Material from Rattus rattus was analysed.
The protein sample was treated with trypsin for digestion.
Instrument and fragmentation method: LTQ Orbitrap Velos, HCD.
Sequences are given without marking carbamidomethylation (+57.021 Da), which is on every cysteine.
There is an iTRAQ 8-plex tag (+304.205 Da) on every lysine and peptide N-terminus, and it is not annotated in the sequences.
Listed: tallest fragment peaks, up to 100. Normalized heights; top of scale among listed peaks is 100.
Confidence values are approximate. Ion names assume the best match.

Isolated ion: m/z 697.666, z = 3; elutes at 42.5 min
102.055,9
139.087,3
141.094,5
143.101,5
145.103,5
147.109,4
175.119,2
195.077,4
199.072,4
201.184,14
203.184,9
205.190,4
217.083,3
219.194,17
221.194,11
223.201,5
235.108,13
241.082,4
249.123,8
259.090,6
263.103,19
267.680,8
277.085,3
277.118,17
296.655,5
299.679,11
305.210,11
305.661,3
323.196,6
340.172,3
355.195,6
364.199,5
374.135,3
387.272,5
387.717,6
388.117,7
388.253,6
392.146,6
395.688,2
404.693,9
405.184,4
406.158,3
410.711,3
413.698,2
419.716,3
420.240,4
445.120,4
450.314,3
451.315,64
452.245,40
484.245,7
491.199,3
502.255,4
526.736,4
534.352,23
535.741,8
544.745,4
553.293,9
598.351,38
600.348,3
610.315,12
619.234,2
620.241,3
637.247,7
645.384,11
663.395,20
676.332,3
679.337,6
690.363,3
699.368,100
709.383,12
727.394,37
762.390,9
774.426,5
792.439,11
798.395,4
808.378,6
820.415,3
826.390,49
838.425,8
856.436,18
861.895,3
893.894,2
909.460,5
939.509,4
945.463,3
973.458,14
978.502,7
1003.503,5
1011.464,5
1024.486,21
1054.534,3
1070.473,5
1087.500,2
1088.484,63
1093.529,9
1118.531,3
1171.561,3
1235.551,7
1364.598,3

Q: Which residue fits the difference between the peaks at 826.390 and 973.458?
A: The difference is 147.068, which corresponds to phenylalanine (F), residue mass 147.068.

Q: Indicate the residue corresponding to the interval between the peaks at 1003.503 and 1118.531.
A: They sit 115.028 apart, and that matches aspartate (D) (residue mass 115.027).

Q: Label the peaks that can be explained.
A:
y1 +K 451.315
y2 +M[Oxidation] 598.351
y2++ 299.679
y3 +E 727.394
y3++ 364.199
y4 +E 856.436
y5 +F 1003.503
y5++ 502.255
y6 +D 1118.531
b1 +M[Oxidation] 452.245
b2 +T 553.293
b3 +G 610.315
b5 +SE 826.390
b6 +F 973.458
b7 +D 1088.484
b8 +F 1235.551
b9 +E 1364.598
y2-CH4SO 534.352
y2-CH4SO++ 267.680
y3-CH4SO 663.395
y3-H2O 709.383
y3-H2O++ 355.195
y4-CH4SO 792.439
y4-H2O 838.425
y4-H2O++ 419.716
y5-CH4SO 939.509
y6-CH4SO 1054.534
b4-H2O 679.337
b5-CH4SO 762.390
b5-H2O 808.378
b6-CH4SO 909.460
b7-CH4SO 1024.486
b7-H2O 1070.473
b8-CH4SO 1171.561
a5 798.395
a6 945.463
parent-CH4SO+++ 676.332
int SE-H2O 199.072
int SE 217.083
int FD-CO 235.108
int EE-H2O 241.082
int EF-CO 249.123
int EE 259.090
int FD 263.103
int EM[Oxidation] 277.085
int EF 277.118
int EFD-H2O 374.135
int EFD 392.146
int FEE 406.158
imm(E) 102.055
cleaved tag 305.210

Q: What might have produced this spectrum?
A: M[Oxidation]TGSEFDFEEM[Oxidation]K
Reliability: 99%
Other contenders: none close